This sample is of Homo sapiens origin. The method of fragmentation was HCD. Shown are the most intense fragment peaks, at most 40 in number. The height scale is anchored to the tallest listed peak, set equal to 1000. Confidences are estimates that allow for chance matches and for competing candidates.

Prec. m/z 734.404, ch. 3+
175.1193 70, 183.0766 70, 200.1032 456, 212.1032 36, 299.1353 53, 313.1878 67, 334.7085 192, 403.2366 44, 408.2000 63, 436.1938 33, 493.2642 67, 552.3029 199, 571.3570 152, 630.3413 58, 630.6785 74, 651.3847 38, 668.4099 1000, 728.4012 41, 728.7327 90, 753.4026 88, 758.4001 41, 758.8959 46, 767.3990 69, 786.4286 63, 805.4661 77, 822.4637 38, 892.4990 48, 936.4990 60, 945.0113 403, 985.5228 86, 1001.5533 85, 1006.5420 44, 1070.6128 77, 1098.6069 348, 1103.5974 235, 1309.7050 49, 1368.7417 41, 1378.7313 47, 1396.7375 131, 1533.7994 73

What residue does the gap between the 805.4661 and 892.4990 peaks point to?
Measured gap 87.0329 versus residue mass 87.0320: a match to serine (S).

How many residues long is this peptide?
Residues: 19.

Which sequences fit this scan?
1. AQIPQRQYLPNSHPPTVVR | 0.99

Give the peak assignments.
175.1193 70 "y1", 183.0766 70 "b2-NH3", 200.1032 456 "b2", 212.1032 36 "internal-PN", 299.1353 53 "internal-PNS", 313.1878 67 "b3", 334.7085 192 "y6^2", 403.2366 44 "y7^2", 408.2000 63 "?", 436.1938 33 "internal-PNSH", 493.2642 67 "b8^2", 552.3029 199 "y10^2", 571.3570 152 "y5", 630.3413 58 "y16^3", 630.6785 74 "y16^3 M+1", 651.3847 38 "y6-NH3", 668.4099 1000 "y6", 728.4012 41 "parent-H2O^3", 728.7327 90 "parent-NH3^3", 753.4026 88 "?", 758.4001 41 "b13-H2O^2", 758.8959 46 "b13-H2O^2 M+1", 767.3990 69 "b13^2", 786.4286 63 "internal-PQRQYL", 805.4661 77 "y7", 822.4637 38 "b7", 892.4990 48 "y8", 936.4990 60 "y16-NH3^2", 945.0113 403 "y16^2", 985.5228 86 "b8", 1001.5533 85 "y17^2", 1006.5420 44 "y9", 1070.6128 77 "a9", 1098.6069 348 "b9", 1103.5974 235 "y10", 1309.7050 49 "b11", 1368.7417 41 "a12", 1378.7313 47 "b12-H2O", 1396.7375 131 "b12", 1533.7994 73 "b13"